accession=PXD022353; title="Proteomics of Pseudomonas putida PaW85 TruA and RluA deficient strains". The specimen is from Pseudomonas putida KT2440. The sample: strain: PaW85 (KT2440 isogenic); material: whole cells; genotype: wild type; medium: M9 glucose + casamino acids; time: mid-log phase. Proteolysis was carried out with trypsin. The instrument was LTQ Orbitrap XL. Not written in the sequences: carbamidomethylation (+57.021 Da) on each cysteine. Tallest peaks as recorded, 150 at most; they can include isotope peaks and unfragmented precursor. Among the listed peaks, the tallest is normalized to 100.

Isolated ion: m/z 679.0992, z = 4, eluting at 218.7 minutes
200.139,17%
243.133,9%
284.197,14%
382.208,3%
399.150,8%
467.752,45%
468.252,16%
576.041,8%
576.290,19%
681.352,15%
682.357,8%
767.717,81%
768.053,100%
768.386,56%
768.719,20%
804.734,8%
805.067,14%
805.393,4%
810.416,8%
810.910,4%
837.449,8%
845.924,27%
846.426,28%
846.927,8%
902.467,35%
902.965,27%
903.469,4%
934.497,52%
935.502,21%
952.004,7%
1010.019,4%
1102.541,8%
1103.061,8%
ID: GLIEPGEDVLAAADRELKEEAGFGAR 0.90
PTMs: none
Error: -1.5 ppm
Share of listed intensity explained: 63%
Bond coverage: 7 of 25
Protein: ADP-sugar pyrophosphorylase (nudE, Q88R74)
Residues: 80-105
Ion assignments:
243.133  int IE
284.197  b(3)
399.150  int PGED
767.717  y(22)^3+
768.053  y(22)^3+ isotope
768.386  y(22)^3+ 2nd isotope
768.719  y(22)^3+ 3rd isotope
810.416  y(15)^2+
845.924  y(16)^2+
846.426  y(16)^2+ isotope
846.927  y(16)^2+ 2nd isotope
902.467  y(17)^2+
902.965  y(17)^2+ isotope
903.469  y(17)^2+ 2nd isotope
952.004  y(18)^2+
1102.541  y(21)^2+